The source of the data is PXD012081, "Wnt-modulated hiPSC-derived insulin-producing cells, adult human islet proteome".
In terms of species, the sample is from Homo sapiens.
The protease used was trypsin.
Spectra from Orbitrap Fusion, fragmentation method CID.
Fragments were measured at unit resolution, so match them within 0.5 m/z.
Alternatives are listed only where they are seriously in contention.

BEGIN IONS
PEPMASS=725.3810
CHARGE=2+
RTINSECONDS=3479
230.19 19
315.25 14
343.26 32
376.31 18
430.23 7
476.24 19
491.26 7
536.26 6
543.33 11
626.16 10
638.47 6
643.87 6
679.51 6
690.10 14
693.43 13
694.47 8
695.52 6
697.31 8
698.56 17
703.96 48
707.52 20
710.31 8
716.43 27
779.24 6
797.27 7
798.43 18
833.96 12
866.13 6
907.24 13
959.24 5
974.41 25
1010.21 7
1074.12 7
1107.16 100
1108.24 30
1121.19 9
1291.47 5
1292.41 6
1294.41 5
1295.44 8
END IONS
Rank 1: [TMT6plex]-LPGSSSSEFPGR - high
Theoretical neutral mass: 1448.7462 Da; Intensity explained: 44%; Cleavages seen: 5 of 11; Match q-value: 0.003; Organism: Homo sapiens; Measured neutral mass: 1448.747 Da
Explained peaks: 315.25 a1, 343.26 b1, 476.24 y4, 716.43 p-H2O++, 779.24 y7, 866.13 y8, 974.41 b8, 1010.21 y10, 1107.16 y11, 1108.24 y11 iso1